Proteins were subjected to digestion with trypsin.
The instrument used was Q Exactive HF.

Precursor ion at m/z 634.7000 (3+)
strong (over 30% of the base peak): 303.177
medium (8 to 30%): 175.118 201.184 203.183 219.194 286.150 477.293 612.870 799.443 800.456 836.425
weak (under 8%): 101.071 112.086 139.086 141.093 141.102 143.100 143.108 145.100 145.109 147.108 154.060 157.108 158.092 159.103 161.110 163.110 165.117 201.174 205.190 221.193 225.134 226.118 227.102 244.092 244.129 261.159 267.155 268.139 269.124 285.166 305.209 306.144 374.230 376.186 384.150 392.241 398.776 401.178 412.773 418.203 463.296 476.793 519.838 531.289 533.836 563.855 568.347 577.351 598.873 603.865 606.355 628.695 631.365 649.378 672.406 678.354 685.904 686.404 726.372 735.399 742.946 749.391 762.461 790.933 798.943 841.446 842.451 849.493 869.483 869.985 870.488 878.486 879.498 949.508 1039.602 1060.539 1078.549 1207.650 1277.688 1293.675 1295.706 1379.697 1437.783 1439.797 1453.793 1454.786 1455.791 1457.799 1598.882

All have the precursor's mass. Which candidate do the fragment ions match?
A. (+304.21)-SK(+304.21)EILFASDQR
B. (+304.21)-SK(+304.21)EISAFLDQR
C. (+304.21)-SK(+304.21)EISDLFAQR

(+304.21)-SK(+304.21)EISAFLDQR, labeled B. Number of matched b and y ions: 12 for A, 18 for B and 12 for C.

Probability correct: 0.99
Labelled peaks:
175.118  y1
303.177  y2
418.203  y3
531.289  y4
678.354  y5
749.391  y6
836.425  y7
949.508  y8
1078.549  y9
392.241  b1
412.773  b2^2+
477.293  b3^2+
533.836  b4^2+
577.351  b5^2+
612.870  b6^2+
686.404  b7^2+
742.946  b8^2+
800.456  b9^2+
157.108  y1-H2O
158.092  y1-NH3
285.166  y2-H2O
286.150  y2-NH3
401.178  y3-NH3
1060.539  y9-H2O
568.347  b5-H2O^2+
603.865  b6-H2O^2+
628.695  precursor-H2O^3+
244.092  int. DQ
261.159  int. FL
306.144  int. SAF
376.186  int. FLD
762.461  int. K(+304.21)EIS
101.071  Q immonium
112.086  R-NH3 immonium
305.209  intact tag